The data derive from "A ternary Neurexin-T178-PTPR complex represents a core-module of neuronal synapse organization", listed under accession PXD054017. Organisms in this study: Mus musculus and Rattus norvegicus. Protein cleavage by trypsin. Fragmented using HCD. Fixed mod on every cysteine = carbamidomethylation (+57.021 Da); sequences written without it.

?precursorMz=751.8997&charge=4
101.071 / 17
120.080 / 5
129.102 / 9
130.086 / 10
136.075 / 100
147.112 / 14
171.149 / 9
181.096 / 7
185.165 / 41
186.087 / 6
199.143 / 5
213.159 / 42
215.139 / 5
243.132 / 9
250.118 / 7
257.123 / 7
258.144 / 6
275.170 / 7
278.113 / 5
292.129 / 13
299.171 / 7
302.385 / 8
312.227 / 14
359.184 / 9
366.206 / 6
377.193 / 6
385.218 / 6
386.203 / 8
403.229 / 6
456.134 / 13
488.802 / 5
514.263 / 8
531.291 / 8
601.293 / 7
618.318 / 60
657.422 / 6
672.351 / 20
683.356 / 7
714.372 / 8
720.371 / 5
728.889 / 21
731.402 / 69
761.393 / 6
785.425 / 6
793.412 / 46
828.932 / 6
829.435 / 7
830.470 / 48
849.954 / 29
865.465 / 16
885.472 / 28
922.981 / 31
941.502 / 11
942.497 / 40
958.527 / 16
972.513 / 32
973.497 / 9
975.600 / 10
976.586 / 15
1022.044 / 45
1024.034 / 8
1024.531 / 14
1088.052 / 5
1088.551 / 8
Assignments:
147.11,y1 +K
275.17,y2 +Q
403.23,y3 +Q
531.29,y4 +Q
618.32,y5 +S
830.47,y7 +VL
958.53,y8 +Q
377.19,b3 +[Gln->pyro-Glu]-QKH
973.50,b8
672.35,b11^2+ +EQL
728.89,b12^2+ +I
793.41,b13^2+ +E
849.95,b14^2+ +L
885.47,b15^2+ +A
942.50,b16^2+ +N
1024.03,b17^2+ +Y
1088.05,b18^2+ +Q
129.10,y1-H2O
130.09,y1-NH3
258.14,y2-NH3
385.22,y3-H2O
386.20,y3-NH3
514.26,y4-NH3
601.29,y5-NH3
941.50,y8-NH3
359.18,b3-H2O
720.37,b12-NH3^2+
185.17,int. VL-CO
186.09,int. AN
213.16,int. VL
215.14,int. EI-CO
243.13,int. EI
250.12,int. NY-CO
257.12,int. QQ
278.11,int. NY
292.13,int. YQ
299.17,int. LAN
101.07,imm(Q)
136.08,imm(Y)
1024.53,b17^2+ isotope
1088.55,b18^2+ isotope
Best hit: [Gln->pyro-Glu]-QKHPEKEIEQLIELANYQVLSQQQK
Est. probability: 99%
PTMs: cyclisation to pyroglutamate on the N-terminus | Elemental formula: C133H214N36O43 | Theoretical neutral mass: 3003.5665 Da | Precursor error: +1.0 ppm | Bond coverage: 15 of 24 | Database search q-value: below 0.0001 | Precursor neutral mass: 3003.570 Da